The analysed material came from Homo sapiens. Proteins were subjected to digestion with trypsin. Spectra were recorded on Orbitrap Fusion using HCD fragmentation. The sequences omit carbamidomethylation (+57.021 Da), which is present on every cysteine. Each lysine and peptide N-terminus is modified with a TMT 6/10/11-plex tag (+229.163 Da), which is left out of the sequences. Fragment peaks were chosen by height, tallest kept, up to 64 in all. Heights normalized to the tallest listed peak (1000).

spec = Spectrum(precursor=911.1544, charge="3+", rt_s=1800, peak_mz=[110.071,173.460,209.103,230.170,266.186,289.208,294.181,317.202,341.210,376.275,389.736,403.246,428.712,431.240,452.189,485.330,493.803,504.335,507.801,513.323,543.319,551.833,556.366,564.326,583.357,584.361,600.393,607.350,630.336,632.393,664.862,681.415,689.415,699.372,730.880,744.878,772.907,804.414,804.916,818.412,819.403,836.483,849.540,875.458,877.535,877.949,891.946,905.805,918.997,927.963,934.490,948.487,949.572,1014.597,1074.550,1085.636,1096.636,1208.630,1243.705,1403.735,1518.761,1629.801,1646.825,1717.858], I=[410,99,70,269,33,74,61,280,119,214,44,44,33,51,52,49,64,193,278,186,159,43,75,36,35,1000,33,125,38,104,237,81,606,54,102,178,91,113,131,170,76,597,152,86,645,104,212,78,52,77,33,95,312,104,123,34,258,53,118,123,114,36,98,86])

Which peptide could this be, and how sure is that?
1) SPVAPPVHAQDCFFLFGQQK (firm)

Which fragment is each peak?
{"376.275": "y1", "504.335": "y2", "632.393": "y3", "689.415": "y4", "836.483": "y5", "949.572": "y6", "1096.636": "y7", "1243.705": "y8", "1403.735": "y9", "1518.761": "y10", "1646.825": "y11", "1717.858": "y12", "927.963": "y13 2+", "1074.550": "y16 2+", "317.202": "b1", "513.323": "b3", "584.361": "b4", "681.415": "b5", "877.535": "b7", "1014.597": "b8", "507.801": "b8 2+", "1085.636": "b9", "543.319": "b9 2+", "607.350": "b10 2+", "664.862": "b11 2+", "744.878": "b12 2+", "818.412": "b13 2+", "891.946": "b14 2+", "948.487": "b15 2+", "1629.801": "y11-NH3", "289.208": "a1", "485.330": "a3", "556.366": "a4", "849.540": "a7", "209.103": "int HA", "294.181": "int PPV", "431.240": "int PPVH", "452.189": "int HAQD", "630.336": "int PPVHAQ", "110.071": "Imm-H", "230.170": "cleaved tag"}

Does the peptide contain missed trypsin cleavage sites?
Missed cleavages: none.